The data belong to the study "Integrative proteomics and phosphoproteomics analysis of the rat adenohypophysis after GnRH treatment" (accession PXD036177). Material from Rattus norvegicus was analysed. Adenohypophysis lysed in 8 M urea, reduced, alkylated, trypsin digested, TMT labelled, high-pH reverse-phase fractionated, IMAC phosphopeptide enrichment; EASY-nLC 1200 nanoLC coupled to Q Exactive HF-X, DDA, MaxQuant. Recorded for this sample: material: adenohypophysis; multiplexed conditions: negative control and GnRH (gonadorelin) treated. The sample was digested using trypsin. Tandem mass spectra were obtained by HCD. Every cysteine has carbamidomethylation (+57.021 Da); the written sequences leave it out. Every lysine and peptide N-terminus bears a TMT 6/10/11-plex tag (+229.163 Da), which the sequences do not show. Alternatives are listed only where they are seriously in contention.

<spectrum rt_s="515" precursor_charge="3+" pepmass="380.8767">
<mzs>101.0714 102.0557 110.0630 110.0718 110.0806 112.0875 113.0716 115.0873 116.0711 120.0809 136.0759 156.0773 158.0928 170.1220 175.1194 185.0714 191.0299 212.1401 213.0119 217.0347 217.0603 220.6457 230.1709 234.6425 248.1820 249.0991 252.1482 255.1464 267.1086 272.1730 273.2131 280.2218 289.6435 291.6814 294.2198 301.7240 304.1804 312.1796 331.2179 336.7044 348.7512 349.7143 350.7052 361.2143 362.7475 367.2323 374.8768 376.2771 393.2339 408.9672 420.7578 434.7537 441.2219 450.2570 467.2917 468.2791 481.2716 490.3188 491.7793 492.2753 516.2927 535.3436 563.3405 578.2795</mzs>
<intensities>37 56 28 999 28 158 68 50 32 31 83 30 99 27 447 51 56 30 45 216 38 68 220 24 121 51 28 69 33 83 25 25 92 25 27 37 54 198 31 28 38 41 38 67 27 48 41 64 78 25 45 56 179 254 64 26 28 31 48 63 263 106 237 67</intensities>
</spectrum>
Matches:
1. YGLHEHR (confident, 99%)
Molecular formula: C48[13C]4H78N15[15N]O13 | Error: +3.8 ppm | Explained intensity: 59% | Protein match: RELT-like protein 2 (Rell2, Q5FVJ4) | Position in protein: 178-184 | Protein's organism: Rattus norvegicus
Fragment ions:
175.1194 → y1
312.1796 → y2
441.2219 → y3
578.2795 → y4
289.6435 → y4 2+
393.2339 → b1
450.2570 → b2
563.3405 → b3
350.7052 → b4 2+
158.0928 → y1-NH3
535.3436 → a3
374.8768 → prec-H2O 3+
249.0991 → internal HE-H2O
267.1086 → internal HE
102.0557 → E immonium
110.0718 → H immonium
112.0875 → R-NH3 immonium
136.0759 → Y immonium
230.1709 → intact tag